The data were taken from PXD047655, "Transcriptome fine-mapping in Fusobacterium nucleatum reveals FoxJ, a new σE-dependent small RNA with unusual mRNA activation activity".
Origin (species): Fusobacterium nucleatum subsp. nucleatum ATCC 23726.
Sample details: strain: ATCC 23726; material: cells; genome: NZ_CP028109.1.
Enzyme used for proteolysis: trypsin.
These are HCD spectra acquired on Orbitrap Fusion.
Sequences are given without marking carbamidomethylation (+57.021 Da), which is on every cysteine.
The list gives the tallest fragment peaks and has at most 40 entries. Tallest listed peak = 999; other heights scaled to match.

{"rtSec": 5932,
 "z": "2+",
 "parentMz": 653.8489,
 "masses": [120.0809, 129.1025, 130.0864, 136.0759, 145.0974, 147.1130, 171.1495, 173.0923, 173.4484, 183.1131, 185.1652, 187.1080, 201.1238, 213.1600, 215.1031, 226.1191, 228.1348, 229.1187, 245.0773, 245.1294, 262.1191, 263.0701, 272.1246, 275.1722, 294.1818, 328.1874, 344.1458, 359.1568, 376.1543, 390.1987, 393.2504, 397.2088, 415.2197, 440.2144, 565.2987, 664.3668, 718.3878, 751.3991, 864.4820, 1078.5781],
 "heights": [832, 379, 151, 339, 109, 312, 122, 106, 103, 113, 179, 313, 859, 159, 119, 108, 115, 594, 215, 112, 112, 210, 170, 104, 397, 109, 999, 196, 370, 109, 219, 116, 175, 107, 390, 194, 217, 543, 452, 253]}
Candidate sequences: {"VEDVLSVGDVFK": "99%"}
PTMs: none
Elemental formula: C59H95N13O20
Precursor error: +1.2 ppm
Cleavages seen: 9 of 11
Source protein: Polyribonucleotide nucleotidyltransferase (pnp, Q8RIA1)
Taxon: Fusobacterium nucleatum
Neutral mass: 1305.683 Da
Residues the ladder does not order: V1-E2, G8-D9
Marked peaks: y1 at 147.1130, y2 at 294.1818, y3 at 393.2504, y5 at 565.2987, y6 at 664.3668, y7 at 751.3991, y8 at 864.4820, y10 at 1078.5781, b2 at 229.1187, b3 at 344.1458, y1-H2O at 129.1025, y1-NH3 at 130.0864, a2 at 201.1238, internal VL-CO at 185.1652, internal SV at 187.1080, internal VL at 213.1600, internal DV at 215.1031, internal ED at 245.0773, internal VGD at 272.1246, internal DVL at 328.1874, internal SVGD at 359.1568, internal DVLS at 415.2197, imm(F) at 120.0809